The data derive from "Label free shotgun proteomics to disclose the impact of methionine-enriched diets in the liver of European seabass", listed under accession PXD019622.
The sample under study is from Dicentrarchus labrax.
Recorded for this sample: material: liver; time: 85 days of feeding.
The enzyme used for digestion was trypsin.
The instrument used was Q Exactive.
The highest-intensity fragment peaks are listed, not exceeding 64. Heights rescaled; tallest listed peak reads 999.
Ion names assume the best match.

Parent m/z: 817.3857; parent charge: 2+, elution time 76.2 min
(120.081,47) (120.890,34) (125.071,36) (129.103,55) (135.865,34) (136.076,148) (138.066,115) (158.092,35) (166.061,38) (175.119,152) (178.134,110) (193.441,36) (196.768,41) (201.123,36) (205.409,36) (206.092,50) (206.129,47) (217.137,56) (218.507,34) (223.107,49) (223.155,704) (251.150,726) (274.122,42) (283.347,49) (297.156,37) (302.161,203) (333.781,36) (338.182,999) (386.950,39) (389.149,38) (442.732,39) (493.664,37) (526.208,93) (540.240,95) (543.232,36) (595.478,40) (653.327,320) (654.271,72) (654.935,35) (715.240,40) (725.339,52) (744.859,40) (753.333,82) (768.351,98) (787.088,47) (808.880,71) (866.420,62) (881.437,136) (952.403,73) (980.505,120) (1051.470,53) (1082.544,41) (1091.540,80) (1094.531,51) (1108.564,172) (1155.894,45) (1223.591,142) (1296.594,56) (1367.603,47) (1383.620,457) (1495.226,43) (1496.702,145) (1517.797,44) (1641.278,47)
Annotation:
175.119: y1 +R
338.182: y2 +Y
540.240: y4 +SD
653.327: y5 +I
768.351: y6 +D
881.437: y7 +I
980.505: y8 +V
1108.564: y9 +Q
1223.591: y10 +D
1383.620: y11 +C(cam)
1496.702: y12 +L
251.150: b2 +HL
526.208: b4 +C(cam)D
654.271: b5 +Q
753.333: b6 +V
866.420: b7 +I
1094.531: b9 +DI
1296.594: b11 +SD
158.092: y1-NH3
1091.540: y9-NH3
223.155: a2
725.339: a6
808.880: parent-NH3^2+
201.123: int IS
274.122: int LC(cam)
389.149: int LC(cam)D
136.076: imm Y
Peptide call: HLC(cam)DQVIDISDYR
Probability correct: 99%
Modifications: carbamidomethylation on C3
Elemental formula: C69H108N20O24S
Explained intensity: 73%
Protein: Nucleolar protein 58 (nop58, A0A8C4H7H3)
Position in protein: 257-269
Organism: Dicentrarchus labrax
Stretches of unproven order: S10-D11